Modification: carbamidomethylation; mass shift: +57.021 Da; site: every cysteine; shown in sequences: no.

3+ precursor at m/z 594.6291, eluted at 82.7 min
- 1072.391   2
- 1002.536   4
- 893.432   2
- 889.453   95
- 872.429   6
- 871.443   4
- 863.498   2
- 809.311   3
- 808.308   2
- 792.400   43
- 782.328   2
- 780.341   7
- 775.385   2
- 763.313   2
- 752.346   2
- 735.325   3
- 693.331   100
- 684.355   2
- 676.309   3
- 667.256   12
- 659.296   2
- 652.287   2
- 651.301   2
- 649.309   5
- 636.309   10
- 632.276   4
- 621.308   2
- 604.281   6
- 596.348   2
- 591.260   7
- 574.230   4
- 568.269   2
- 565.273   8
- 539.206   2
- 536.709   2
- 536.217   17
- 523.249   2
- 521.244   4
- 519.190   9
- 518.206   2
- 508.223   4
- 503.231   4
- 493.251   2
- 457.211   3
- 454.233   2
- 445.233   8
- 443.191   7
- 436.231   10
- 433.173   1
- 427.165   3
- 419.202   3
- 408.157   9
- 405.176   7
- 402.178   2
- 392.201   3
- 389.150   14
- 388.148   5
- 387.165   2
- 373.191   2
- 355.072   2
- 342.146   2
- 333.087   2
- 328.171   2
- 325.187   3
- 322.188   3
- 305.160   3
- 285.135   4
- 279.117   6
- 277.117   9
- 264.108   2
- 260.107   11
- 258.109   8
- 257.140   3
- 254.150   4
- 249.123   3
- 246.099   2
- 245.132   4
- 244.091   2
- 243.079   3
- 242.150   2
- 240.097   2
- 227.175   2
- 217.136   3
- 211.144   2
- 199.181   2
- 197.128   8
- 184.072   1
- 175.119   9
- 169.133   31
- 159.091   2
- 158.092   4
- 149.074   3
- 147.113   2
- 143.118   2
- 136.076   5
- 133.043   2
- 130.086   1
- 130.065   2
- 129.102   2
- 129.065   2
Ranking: {"MQEFMILPVGAENFR": 0.99}
Chemical formula: C80H124N20O22S2 | Error: +0.8 ppm | Intensity explained: 80% | Bond coverage: 13 of 14 | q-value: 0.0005 | Precursor neutral mass: 1780.865 Da | Termini: one end was not made by the enzyme | Residues whose order the peaks leave open: M1-Q2
Ion assignments: 129.065 (int. GA); 158.092 (y1-NH3); 169.133 (int. PV-CO); 175.119 (y1); 197.128 (int. PV); 199.181 (int. IL-CO); 211.144 (int. LP); 217.136 (int. MI-CO); 227.175 (int. IL); 240.097 (int. QE-H2O); 243.079 (b2-NH3); 244.091 (int. EN); 245.132 (int. MI); 249.123 (int. EF-CO); 254.150 (int. PVG); 258.109 (int. QE); 260.107 (b2); 277.117 (int. EF); 279.117 (int. FM); 305.160 (y2-NH3); 322.188 (y2); 325.187 (int. PVGA); 387.165 (int. QEF-H2O); 389.150 (b3); 392.201 (int. FMI); 405.176 (int. QEF); 408.157 (int. EFM); 419.202 (y3-NH3); 436.231 (y3); 445.233 (y8²⁺); 454.233 (int. PVGAE); 508.223 (a4); 518.206 (b4-H2O); 519.190 (b4-NH3); 521.244 (int. EFMI); 536.217 (b4); 565.273 (y4); 568.269 (int. PVGAEN); 636.309 (y5); 667.256 (b5); 676.309 (y6-NH3); 693.331 (y6); 752.346 (a6); 763.313 (b6-NH3); 780.341 (b6); 792.400 (y7); 871.443 (y8-H2O); 872.429 (y8-NH3); 889.453 (y8); 893.432 (b7); 1002.536 (y9)

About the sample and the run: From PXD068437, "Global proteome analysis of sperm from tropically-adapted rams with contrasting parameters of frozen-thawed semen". The sample material stems from Ovis aries. Experimental condition: strain: hair sheep. Digestion protease: trypsin. Mass spectrometer: Q Exactive Plus.